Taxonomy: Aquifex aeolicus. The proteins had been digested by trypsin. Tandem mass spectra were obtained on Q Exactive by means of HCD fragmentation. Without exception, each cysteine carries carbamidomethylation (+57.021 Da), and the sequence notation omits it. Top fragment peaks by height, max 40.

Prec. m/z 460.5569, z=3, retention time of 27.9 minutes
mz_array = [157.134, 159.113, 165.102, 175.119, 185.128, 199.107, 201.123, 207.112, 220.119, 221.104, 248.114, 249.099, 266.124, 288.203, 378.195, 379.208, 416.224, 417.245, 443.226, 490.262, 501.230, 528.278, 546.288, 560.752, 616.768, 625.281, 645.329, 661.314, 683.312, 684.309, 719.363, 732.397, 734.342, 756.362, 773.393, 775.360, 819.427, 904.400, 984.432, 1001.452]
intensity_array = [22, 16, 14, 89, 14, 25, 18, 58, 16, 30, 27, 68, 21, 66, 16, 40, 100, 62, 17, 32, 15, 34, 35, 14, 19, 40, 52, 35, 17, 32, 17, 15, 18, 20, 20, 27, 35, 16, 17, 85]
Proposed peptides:
- IQHPENDEEIR (prob. 99%)
Modifications: none
Error: +0.8 ppm
Bond coverage: 8 of 10
Protein match: Uncharacterized protein aq_1187 (aq_1187, O67247)
Protein positions: 131-141
Protein's organism: Aquifex aeolicus
Precursor neutral mass: 1378.649 Da
Residues whose order the peaks leave open: I1-H3
Fragment assignments:
m/z 175.119: y1
m/z 288.203: y2
m/z 417.245: y3
m/z 546.288: y4
m/z 661.314: y5
m/z 775.360: y6
m/z 904.400: y7
m/z 1001.452: y8
m/z 501.230: y8²⁺
m/z 379.208: b3
m/z 528.278: y4-H2O
m/z 984.432: y8-NH3
m/z 560.752: y9-H2O²⁺
m/z 625.281: y10-NH3²⁺
m/z 266.124: int(QH)